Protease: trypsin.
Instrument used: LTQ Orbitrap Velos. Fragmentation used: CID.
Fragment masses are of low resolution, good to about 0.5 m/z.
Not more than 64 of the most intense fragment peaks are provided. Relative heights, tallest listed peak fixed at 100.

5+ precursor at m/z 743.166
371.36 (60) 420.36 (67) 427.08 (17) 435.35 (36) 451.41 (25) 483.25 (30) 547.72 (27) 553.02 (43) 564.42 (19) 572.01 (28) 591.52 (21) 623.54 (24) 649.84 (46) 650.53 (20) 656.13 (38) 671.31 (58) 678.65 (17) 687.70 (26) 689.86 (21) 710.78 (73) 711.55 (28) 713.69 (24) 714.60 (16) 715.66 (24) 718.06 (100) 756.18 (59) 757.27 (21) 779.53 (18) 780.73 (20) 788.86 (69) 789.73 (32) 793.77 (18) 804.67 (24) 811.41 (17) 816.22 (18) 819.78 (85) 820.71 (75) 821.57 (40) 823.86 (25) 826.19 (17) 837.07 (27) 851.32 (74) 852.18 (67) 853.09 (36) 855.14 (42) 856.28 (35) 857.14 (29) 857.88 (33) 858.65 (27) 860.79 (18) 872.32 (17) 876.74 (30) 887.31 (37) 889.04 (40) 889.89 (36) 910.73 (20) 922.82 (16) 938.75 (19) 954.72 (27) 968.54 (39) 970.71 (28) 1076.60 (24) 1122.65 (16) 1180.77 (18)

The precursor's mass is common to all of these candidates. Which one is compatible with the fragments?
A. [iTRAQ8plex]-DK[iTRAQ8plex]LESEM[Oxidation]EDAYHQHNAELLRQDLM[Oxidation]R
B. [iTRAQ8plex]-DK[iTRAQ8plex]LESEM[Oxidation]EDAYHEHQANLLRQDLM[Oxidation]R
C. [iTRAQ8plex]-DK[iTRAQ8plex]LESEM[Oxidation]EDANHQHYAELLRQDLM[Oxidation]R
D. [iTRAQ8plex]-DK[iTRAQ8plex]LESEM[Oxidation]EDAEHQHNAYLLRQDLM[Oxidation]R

Chosen: B ([iTRAQ8plex]-DK[iTRAQ8plex]LESEM[Oxidation]EDAYHEHQANLLRQDLM[Oxidation]R). Looking at matched b and y ions, we get 20 for A, 22 for B, 18 for C and 16 for D.

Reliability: 99%
Peak identities:
mz,ion
420.36,b1
427.08,b2++
435.35,y3
547.72,y13+++ or b4++
591.52,b5++
623.54,y10++
656.13,b6++
671.31,y16+++
687.70,y11++
756.18,y12++
780.73,b14+++
887.31,b10++
889.04,y14++
922.82,b18+++
968.54,b11++
970.71,y15++